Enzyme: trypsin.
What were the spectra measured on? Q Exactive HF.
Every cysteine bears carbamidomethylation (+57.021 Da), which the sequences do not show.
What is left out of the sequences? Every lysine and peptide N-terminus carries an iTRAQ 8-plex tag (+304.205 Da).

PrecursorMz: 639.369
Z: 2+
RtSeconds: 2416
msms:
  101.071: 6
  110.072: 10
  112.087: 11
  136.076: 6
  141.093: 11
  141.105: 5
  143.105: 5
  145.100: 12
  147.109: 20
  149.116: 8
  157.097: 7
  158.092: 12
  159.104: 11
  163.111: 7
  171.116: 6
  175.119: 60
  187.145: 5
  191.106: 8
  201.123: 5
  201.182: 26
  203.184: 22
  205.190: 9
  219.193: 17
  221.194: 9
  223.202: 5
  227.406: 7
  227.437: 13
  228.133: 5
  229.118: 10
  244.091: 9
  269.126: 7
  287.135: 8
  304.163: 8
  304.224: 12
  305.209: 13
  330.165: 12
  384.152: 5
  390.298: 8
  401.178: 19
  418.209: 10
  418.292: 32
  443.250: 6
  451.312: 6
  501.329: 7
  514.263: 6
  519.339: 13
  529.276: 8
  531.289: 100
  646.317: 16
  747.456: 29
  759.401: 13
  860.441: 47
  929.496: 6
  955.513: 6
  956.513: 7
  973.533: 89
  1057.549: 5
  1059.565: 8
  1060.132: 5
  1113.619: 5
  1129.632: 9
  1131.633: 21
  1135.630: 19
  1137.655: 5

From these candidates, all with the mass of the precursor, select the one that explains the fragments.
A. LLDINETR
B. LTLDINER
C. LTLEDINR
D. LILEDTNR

Answer: B, LTLDINER.

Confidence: 0.99
What each peak is:
y(4) 531.289
y(1) 175.119
y(7) 860.441
b(1) 418.292
b(4) 747.456
y(3)-NH3 401.178
y(5) 646.317
y(6) 759.401
b(2) 519.339
y(1)-NH3 158.092
TLD internal 330.165
imm(R-NH3) 112.087
y(3) 418.209
LD internal 229.118
NE internal 244.091
y(2) 304.163
y(2)-NH3 287.135
a(1) 390.298
b(2)-H2O 501.329
TLDI internal 443.250
y(4)-NH3 514.263
LD-CO internal 201.123
IN internal 228.133